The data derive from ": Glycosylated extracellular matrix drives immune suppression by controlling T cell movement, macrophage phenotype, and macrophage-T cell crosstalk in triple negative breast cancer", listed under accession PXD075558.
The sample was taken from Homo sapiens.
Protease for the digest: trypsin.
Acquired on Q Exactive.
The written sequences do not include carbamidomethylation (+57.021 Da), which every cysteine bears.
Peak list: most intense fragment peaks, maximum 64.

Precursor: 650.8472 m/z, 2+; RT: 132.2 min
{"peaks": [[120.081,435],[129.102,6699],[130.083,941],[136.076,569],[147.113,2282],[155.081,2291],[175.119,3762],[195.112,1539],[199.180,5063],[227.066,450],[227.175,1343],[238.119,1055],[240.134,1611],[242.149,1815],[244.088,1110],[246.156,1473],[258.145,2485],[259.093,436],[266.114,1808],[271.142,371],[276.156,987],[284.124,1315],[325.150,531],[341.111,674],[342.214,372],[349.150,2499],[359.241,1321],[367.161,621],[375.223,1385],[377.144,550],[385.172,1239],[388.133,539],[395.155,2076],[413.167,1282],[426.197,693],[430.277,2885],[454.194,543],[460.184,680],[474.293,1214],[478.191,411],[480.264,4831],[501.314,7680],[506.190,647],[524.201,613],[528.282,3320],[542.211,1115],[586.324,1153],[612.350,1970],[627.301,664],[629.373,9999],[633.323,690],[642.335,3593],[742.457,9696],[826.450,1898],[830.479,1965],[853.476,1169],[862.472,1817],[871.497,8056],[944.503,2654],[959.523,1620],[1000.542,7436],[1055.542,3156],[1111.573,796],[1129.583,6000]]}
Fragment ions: 175.119 [y1] | 246.156 [y2] | 359.241 [y3] | 430.277 [y4] | 501.314 [y5] | 629.373 [y6] | 742.457 [y7] | 871.497 [y8] | 1000.542 [y9] | 1129.583 [y10] | 1055.542 [b9] | 342.214 [y3-NH3] | 612.350 [y6-NH3] | 1111.573 [y10-H2O] | 284.124 [b2-NH3] | 413.167 [b3-NH3] | 542.211 [b4-NH3] | 642.335 [prec-NH3++] | 242.149 [int. LQ] | 259.093 [int. EE] | 271.142 [int. QAA] | 388.133 [int. EEE]
ID: [+43.0058]-KEEELQAALAR
Chance of being right: 0.90
Modifications: carbamylation on the N-terminus; Mass error: +1.2 ppm; Share of listed intensity explained: 53%; Observed mass: 1299.680 Da; Order taken from the database: none